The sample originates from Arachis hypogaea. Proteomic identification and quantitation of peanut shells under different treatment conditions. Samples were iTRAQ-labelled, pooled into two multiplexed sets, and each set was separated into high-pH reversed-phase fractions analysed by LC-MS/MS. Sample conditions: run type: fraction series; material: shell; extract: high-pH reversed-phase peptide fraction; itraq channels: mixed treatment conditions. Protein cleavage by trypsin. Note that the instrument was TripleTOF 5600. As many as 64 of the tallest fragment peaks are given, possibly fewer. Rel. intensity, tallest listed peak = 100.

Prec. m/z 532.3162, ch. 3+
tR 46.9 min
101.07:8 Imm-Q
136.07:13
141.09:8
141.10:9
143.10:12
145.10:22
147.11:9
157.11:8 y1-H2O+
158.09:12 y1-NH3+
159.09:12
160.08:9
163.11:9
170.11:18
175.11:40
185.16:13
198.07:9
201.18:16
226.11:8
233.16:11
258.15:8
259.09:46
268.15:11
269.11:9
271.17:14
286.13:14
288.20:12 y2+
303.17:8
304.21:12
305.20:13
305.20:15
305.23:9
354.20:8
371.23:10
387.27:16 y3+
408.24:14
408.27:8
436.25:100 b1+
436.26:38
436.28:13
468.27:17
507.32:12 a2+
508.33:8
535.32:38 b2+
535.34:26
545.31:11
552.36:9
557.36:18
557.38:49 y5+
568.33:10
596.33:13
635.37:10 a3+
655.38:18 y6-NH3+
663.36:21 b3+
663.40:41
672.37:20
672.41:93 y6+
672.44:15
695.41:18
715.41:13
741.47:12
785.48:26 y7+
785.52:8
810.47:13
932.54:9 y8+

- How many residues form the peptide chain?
  Residue count: 11.

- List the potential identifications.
  * (itraq8)-MVQFLN(deam)GIVLR (confidence 0.99)

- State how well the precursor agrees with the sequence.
  +3.0 ppm, based on a calculated m/z of 532.3146.

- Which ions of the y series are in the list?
  y2, y3, y5, y6, y7 and y8.